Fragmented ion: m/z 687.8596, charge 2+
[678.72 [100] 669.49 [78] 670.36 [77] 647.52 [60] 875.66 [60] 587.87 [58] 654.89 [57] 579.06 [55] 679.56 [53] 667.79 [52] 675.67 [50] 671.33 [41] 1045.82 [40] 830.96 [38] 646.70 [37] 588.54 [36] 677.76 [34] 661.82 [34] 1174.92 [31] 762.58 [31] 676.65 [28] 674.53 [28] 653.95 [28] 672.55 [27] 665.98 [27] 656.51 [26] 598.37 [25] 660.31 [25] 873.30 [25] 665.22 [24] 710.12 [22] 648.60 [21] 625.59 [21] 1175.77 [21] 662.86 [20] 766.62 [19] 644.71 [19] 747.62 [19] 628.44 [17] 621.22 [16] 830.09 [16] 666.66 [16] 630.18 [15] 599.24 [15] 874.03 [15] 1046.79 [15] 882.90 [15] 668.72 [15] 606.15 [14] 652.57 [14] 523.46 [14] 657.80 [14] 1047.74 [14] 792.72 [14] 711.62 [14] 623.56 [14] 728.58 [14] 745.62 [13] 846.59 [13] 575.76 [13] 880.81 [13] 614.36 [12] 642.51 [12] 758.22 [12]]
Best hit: TVEGILDNEEKK (prob. 0.98)
Modifications: none | Chemical formula: C58H99N15O23 | Calculated mass: 1373.7038 Da | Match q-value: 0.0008 | Order taken from the database: T1-V2, G4-I5, N8-K12
Marked peaks: y(9)^2+ = 523.46; y(5) = 647.52; y(5) M+1 = 648.60; parent-H2O^2+ = 678.72; b(7) = 728.58; y(6) = 762.58; y(7) = 875.66; y(9) = 1045.82; y(9) M+1 = 1046.79; y(10) = 1174.92; y(10) M+1 = 1175.77

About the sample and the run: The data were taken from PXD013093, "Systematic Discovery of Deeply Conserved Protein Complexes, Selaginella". organism=Selaginella moellendorffii. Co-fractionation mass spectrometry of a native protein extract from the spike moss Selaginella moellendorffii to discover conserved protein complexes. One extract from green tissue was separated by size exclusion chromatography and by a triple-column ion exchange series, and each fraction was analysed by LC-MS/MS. Conditions of this sample: run type: fraction series; material: green tissue; extract: native protein extract, size exclusion chromatography; fraction: SEC fraction 04. Protein digestion was performed with trypsin. Which instrument? Orbitrap Fusion Lumos. Fragment tolerance: 0.5 m/z.